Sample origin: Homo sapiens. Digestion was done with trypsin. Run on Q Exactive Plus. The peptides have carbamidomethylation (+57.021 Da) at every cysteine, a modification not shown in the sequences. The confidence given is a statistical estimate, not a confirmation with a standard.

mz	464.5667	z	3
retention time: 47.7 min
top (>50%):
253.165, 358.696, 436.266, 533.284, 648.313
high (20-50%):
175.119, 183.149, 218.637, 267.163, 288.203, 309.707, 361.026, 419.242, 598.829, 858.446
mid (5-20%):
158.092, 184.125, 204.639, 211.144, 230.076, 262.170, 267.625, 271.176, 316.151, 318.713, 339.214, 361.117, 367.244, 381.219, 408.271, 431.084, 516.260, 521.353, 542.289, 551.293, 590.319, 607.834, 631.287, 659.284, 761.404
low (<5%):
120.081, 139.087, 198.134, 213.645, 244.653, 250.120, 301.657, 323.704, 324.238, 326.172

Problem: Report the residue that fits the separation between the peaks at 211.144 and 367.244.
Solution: The match is arginine (R): gap 156.100, residue mass 156.101.

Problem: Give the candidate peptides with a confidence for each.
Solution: PLRS[Phospho]PLDNMIR
Assignment confidence: 0.99

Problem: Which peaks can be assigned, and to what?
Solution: [(175.119, "y1"), (288.203, "y2"), (419.242, "y3"), (533.284, "y4"), (648.313, "y5"), (761.404, "y6"), (858.446, "y7"), (211.144, "b2"), (367.244, "b3"), (184.125, "b3^2"), (267.625, "b4^2"), (631.287, "b5"), (316.151, "b5^2"), (158.092, "y1-NH3"), (271.176, "y2-NH3"), (516.260, "y4-NH3"), (542.289, "y9-H3PO4^2"), (598.829, "y10-H3PO4^2"), (436.266, "b4-H3PO4"), (218.637, "b4-H3PO4^2"), (267.163, "b5-H3PO4^2"), (323.704, "b6-H3PO4^2"), (381.219, "b7-H3PO4^2"), (183.149, "a2"), (230.076, "int. DN"), (326.172, "int. PLD"), (361.117, "int. DNM")]

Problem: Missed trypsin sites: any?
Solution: The peptide has 1, after R3.

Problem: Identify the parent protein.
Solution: Transcription factor ETV6 (ETV6, P41212), residues 200 to 210.

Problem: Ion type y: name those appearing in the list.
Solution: y1, y2, y3, y4, y5, y6 and y7.